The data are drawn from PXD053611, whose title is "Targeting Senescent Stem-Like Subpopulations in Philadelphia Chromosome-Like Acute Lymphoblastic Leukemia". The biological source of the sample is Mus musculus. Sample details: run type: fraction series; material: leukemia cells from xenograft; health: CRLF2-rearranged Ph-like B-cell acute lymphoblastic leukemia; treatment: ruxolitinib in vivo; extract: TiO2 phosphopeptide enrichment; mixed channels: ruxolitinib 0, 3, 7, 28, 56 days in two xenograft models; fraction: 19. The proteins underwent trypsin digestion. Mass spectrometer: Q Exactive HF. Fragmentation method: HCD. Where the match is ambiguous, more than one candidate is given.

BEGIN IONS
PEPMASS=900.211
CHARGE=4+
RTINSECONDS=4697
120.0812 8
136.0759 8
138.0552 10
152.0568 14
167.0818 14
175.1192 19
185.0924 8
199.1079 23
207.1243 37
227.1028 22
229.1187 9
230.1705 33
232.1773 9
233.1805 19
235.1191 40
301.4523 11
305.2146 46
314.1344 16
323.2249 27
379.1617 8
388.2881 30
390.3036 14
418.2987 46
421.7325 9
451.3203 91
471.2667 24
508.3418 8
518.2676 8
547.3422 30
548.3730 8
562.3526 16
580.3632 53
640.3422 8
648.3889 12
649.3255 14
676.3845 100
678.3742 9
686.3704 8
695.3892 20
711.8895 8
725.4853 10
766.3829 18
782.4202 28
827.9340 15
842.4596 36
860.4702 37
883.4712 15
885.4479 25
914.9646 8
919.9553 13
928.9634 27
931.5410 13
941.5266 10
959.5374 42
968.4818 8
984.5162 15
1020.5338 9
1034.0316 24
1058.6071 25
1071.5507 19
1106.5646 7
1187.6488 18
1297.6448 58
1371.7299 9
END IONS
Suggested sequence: (tmtpro)-IEEPSVVETTHQDSPLPHPESTTSDEK(tmtpro)
Match probability: 99%
Bonds covered: 19 of 26 | Order not shown by the fragments: P4-S5, T9-Q12, P15-L16, P17-H18, P19-E20
Peak identities:
| m/z | ion |
|---|---|
| 167.0818 | int PS-H2O |
| 185.0924 | int PS |
| 199.1079 | int EP-CO |
| 207.1243 | int PH-CO |
| 227.1028 | int EP |
| 229.1187 | int VE |
| 235.1191 | int PH |
| 305.2146 | intact tag |
| 314.1344 | int EPS |
| 390.3036 | a1 |
| 418.2987 | b1 |
| 451.3203 | y1 |
| 547.3422 | b2 |
| 562.3526 | y2-H2O |
| 580.3632 | y2 |
| 648.3889 | a3 |
| 649.3255 | y9 2+ |
| 676.3845 | b3 |
| 695.3892 | y3 |
| 766.3829 | y11 2+ |
| 782.4202 | y4 |
| 827.9340 | b12 2+ |
| 842.4596 | b5-H2O |
| 860.4702 | b5 |
| 883.4712 | y5 |
| 885.4479 | b13 2+ |
| 914.9646 | y14 2+ |
| 919.9553 | b14-H2O 2+ |
| 928.9634 | b14 2+ |
| 931.5410 | a6 |
| 941.5266 | b6-H2O |
| 959.5374 | b6 |
| 968.4818 | b24 3+ |
| 984.5162 | y6 |
| 1034.0316 | b16 2+ |
| 1058.6071 | b7 |
| 1071.5507 | y7 |
| 1187.6488 | b8 |
| 1297.6448 | y9 |
| 1371.7299 | b10-H2O |